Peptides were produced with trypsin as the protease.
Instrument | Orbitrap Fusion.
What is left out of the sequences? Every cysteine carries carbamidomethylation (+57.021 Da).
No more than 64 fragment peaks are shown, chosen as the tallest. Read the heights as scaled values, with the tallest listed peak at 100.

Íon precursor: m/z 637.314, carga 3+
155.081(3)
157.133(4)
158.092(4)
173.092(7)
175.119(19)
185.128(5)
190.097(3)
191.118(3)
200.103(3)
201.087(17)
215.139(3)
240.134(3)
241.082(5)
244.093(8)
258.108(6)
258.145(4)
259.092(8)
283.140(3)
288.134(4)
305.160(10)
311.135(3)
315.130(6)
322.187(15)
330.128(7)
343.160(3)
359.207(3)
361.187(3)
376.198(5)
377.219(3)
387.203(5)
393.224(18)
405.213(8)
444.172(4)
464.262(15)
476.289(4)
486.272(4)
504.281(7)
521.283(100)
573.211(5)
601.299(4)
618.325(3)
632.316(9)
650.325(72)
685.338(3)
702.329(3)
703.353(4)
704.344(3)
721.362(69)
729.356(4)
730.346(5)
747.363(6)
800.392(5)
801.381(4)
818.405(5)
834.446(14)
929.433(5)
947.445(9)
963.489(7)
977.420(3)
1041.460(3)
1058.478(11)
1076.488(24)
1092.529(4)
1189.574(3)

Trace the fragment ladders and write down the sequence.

From precursor m/z 637.314 and charge 3+, the neutral mass comes to 1908.920 Da.

We read the y series from the C-terminus, starting from water plus a proton (19.018):
y1 175.119: +156.101 = R
y2 322.187: +147.068 = F
y3 393.224: +71.037 = A
y4 464.262: +71.038 = A
y5 521.283: +57.021 = G
y6 650.325: +129.042 = E
y7 721.362: +71.037 = A
y8 834.446: +113.084 = L/I
y9 963.489: +129.043 = E
y10 1092.529: +129.040 = E
The whole peptide (MH+) lies 817.40 above the last y ion, matching a stretch that the mass alone does not identify

Series: b; read from: N-terminus; start: a proton (1.007):
b(n) 258.145: +257.138 = a gap (could be E + K, or R + T, in either order)
b(n) 405.213: +147.068 = F
b(n) 504.281: +99.068 = V
b(n) 618.325: +114.044 = N
b(n) 747.363: +129.038 = E
b(n) 818.405: +71.042 = A
b(n) 947.445: +129.040 = E
b(n) 1076.488: +129.043 = E
b(n) 1189.574: +113.086 = L/I

What the steps support is <gap 257.138>FVNEAEELAEGAAFR; they leave the rest open. L is written for L/I.

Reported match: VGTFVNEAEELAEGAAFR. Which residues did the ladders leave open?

Gap 257.138 -> VGT (257.138)
Total: 1908.922 Da calculated, 1908.920 Da from the precursor.

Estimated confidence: 0.98
Peaks accounted for:
y1	175.119
y2	322.187
y3	393.224
y4	464.262
y5	521.283
y6	650.325
y7	721.362
y7^2	361.187
y8	834.446
y9	963.489
y10	1092.529
b3	258.145
b4	405.213
b5	504.281
b6	618.325
b7	747.363
b8	818.405
b9	947.445
b10	1076.488
b11	1189.574
y1-NH3	158.092
y2-NH3	305.160
y3-NH3	376.198
y6-H2O	632.316
y7-H2O	703.353
b3-H2O	240.134
b4-H2O	387.203
b5-H2O	486.272
b6-NH3	601.299
b7-H2O	729.356
b7-NH3	730.346
b8-H2O	800.392
b8-NH3	801.381
b9-H2O	929.433
b10-H2O	1058.478
a4	377.219
a5	476.289
int LA-CO	157.133
int EA-CO	173.092
int LA	185.128
int GAA	200.103
int EA	201.087
int EE-H2O	241.082
int NE	244.093
int AEG	258.108
int EE	259.092
int NEA	315.130
int EAE	330.128
int VNE	343.160
int NEAE	444.172